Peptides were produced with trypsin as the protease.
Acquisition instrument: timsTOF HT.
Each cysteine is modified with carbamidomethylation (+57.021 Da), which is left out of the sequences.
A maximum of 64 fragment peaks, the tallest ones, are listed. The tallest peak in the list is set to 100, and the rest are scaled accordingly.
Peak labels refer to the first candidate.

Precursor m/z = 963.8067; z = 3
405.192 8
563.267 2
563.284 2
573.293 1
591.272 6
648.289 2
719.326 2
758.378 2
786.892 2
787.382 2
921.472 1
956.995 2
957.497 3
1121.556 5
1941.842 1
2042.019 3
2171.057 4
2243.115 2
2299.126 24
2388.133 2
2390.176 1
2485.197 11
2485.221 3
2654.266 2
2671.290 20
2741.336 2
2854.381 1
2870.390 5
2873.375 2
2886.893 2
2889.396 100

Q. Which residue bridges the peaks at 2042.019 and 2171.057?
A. The gap amounts to 129.038; the matching residue is glutamate (E) at residue mass 129.043.

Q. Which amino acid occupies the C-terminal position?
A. Residue: lysine (K).

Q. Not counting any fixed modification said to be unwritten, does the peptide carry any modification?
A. No, there is none to report.

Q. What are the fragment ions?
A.
b3 405.19
y5 573.29
b4 591.27
b5 648.29
b6 719.33
y13++ 758.38
y14++ 786.89
y17++ 921.47
y18++ 957.00
y18++ isotope 957.50
y21++ 1121.56
y19 2042.02
y20 2171.06
y22 2299.13
b22 2388.13
b23 2485.20
y24-NH3 2654.27
y24 2671.29
p 2889.40

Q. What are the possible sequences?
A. FAWWGAEEAGLVGSTHYVQNLAPEEK
Conf.: confident, 99%

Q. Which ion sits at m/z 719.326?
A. The annotation at m/z 719.326 is b6, which stands for the first 6 residues (FAWWGA), charge 1+.

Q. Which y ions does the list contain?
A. y5, y13, y14, y17, y18, y19, y20, y21, y22 and y24.

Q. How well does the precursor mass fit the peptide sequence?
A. The error is +7.4 ppm relative to the theoretical m/z of 963.7996.

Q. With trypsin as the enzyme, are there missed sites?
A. It has none.